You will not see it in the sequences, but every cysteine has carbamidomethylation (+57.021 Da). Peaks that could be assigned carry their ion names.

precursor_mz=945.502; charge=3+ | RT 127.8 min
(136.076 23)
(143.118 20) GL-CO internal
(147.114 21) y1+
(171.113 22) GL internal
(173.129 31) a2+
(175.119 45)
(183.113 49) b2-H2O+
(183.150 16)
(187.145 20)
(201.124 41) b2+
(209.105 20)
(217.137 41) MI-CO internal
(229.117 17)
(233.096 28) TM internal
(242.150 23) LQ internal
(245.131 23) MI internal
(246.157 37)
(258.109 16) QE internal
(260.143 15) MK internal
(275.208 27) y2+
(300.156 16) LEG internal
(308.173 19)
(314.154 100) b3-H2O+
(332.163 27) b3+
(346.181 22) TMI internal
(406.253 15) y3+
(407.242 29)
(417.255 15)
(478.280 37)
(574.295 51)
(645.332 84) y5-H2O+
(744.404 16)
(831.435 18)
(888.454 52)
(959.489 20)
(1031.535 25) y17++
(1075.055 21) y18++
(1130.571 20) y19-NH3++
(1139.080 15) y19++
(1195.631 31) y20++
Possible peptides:
1) VTMILQSPSFREELEGLIQEQMKK (90%)
Calculated monoisotopic mass: 2833.4718 Da
Protein: Class II aldolase/adducin N-terminal domain-containing protein (ADD2, A0ABI7XLS7)
Position in protein: 54-77

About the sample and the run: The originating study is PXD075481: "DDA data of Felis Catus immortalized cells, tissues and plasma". The sample is from Felis catus. Sample details: material: brain tissue; health: healthy. Digest: trypsin. Fragment spectra were generated by HCD and measured on Q Exactive HF.